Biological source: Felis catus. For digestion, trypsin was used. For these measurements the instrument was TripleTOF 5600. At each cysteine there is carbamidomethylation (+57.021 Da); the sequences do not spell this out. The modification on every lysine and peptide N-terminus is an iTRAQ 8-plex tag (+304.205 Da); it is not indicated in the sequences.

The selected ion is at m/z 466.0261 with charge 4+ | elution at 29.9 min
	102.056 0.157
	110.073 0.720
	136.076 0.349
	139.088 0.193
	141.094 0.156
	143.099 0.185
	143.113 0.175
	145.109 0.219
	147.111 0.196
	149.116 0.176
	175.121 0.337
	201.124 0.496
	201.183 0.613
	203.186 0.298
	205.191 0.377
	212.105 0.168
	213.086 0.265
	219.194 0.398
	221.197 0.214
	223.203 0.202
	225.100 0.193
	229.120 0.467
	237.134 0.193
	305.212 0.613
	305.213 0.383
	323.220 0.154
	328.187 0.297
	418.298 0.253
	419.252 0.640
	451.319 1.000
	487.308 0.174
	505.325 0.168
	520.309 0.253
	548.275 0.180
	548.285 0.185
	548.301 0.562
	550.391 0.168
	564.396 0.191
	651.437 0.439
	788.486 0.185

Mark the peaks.
102.056 [immonium E], 110.073 [immonium H], 305.212 [intact tag], 328.187 [int(VDL)], 419.252 [b1], 451.319 [y1], 520.309 [a2], 548.301 [b2], 564.396 [y2], 651.437 [y3], 788.486 [y4]

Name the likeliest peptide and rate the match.
NEVDLVVHSLK
Match confidence: 90%

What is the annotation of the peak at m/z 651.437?
m/z 651.437 is labelled y3, which refers to the last 3 residues (SLK), charge 1+.

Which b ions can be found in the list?
b1 and b2.

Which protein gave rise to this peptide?
Porphobilinogen deaminase (HMBS, D3W810), residues 88 to 98.

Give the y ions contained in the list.
y1, y2, y3 and y4.